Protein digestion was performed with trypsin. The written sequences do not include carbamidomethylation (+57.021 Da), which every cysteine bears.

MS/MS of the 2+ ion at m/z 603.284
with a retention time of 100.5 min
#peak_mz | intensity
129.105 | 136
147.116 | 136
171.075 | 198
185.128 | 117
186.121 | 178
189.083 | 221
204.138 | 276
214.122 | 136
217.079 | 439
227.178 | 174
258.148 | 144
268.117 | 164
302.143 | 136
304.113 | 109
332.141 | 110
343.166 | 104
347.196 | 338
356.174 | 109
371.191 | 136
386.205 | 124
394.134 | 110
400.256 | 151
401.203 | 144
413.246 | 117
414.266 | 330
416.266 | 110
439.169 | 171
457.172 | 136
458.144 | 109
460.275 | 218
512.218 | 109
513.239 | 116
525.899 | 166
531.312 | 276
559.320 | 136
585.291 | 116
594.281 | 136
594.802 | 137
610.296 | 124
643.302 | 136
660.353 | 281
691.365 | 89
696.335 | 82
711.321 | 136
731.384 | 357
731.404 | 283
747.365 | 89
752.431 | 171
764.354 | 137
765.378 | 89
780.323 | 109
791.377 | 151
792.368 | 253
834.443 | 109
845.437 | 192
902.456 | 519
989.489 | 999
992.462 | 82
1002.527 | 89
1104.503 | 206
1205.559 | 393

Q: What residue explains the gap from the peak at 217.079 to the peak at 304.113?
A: The separation is 87.034, consistent with serine (S) at residue mass 87.032.

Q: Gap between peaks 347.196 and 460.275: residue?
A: The gap comes to 113.079. The residue that fits is leucine or isoleucine (L/I), residue mass 113.084.

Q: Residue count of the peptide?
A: Peptide length = 12 residues.

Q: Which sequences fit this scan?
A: {"TDSGNAEAIAEK": "99%"}

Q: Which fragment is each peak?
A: 147.12 y1, 185.13 internal AI, 217.08 b2, 258.15 y2-H2O, 304.11 b3, 347.20 y3, 457.17 b5-H2O, 458.14 b5-NH3, 460.28 y4, 531.31 y5, 594.28 precursor-H2O++, 660.35 y6, 731.38 y7, 845.44 y8, 902.46 y9, 989.49 y10, 1104.50 y11, 1205.56 precursor

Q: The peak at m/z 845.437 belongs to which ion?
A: m/z 845.437 is assigned as y8, that is, the last 8 residues (NAEAIAEK), charge 1+.